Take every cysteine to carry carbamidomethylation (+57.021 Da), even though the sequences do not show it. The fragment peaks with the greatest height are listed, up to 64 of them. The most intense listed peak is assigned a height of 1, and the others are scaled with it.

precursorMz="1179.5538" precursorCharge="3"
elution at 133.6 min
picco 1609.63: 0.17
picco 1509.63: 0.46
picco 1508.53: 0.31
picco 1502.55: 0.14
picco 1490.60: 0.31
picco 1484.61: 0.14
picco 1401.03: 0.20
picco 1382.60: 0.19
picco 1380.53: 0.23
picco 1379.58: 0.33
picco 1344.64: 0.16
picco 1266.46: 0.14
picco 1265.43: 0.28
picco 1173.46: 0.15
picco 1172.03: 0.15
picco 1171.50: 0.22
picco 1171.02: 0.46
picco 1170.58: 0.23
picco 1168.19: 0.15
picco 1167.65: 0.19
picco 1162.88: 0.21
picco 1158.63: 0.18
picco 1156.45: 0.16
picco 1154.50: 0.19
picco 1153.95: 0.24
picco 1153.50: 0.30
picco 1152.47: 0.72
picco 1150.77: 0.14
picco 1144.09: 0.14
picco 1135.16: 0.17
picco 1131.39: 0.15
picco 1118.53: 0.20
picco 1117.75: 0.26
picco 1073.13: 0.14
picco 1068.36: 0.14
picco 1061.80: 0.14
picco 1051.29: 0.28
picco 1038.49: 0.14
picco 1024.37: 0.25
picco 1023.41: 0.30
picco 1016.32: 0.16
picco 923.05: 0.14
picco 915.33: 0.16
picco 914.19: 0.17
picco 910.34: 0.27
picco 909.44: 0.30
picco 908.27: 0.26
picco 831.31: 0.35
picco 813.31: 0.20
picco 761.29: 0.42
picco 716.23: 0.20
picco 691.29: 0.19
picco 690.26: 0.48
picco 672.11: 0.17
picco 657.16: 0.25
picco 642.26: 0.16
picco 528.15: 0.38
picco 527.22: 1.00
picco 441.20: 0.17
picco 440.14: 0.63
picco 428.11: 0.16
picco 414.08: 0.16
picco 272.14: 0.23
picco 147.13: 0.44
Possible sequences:
- AASETGASGVTAQQGDAQLGEVENLEDFAYSPAPR: 0.90
Theoretical neutral mass: 3535.6339 Da | Precursor mass error: +1.6 ppm | Intensity explained: 52% | Observed mass: 3535.640 Da | Stretches of unproven order: A1-V10, T11-Q13, Q14-D16, Q18-V22, P32-A33, P34-R35
Ions assigned: 272.14: y2; 440.14: y4; 441.20: y4 isotope; 527.22: y5; 528.15: y5 isotope; 657.16: b8-H2O; 690.26: y6; 691.29: y6 isotope; 716.23: b16++; 761.29: y7; 813.31: b10-H2O; 831.31: b10; 908.27: y8; 1023.41: y9; 1131.39: b13; 1152.47: y10; 1153.50: y10 isotope; 1173.46: parent-H2O+++; 1265.43: y11; 1266.46: y11 isotope; 1344.64: y25-H2O++; 1379.58: y12; 1380.53: y12 isotope; 1484.61: b17-H2O; 1490.60: y13-H2O; 1502.55: b17; 1508.53: y13

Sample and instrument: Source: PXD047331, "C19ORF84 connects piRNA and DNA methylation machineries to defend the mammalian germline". Taxonomy: Mus musculus. The proteins underwent trypsin digestion. Tandem mass spectra were obtained on Orbitrap Fusion Lumos by means of HCD fragmentation. Fragment tolerance: 0.5 m/z.